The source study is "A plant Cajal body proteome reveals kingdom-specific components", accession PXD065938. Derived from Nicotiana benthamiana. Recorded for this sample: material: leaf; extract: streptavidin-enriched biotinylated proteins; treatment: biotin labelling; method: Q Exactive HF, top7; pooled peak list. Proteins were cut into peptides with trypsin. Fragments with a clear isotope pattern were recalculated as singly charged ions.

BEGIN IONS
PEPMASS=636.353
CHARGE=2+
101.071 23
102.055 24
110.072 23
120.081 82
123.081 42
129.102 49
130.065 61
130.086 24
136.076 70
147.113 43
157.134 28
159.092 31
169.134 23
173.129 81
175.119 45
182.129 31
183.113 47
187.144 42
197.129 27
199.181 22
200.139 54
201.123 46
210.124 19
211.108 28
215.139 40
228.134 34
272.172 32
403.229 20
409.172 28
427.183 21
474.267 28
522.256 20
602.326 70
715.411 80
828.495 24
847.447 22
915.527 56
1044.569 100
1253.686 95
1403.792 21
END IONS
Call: QVESLIQALDR
Match confidence: 99%
Lower-ranked matches: none close
PTMs: none
Chemical formula: C54H94N16O19
Intensity explained: 38%
Backbone bonds with an ion: 8 of 10
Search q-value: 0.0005
Precursor neutral mass: 1270.691 Da
Stretches of unproven order: Q1-V2, L9-D10
Fragment ions: 1044.569 [y9] | 715.411 [y6] | 602.326 [y5] | 915.527 [y8] | 200.139 [a2] | 175.119 [y1] | 228.134 [b2] | 474.267 [y4] | 211.108 [b2-NH3] | 828.495 [y7] | 102.055 [imm E] | 101.071 [a1] | 427.183 [b4-NH3] | 403.229 [y3] | 210.124 [b2-H2O]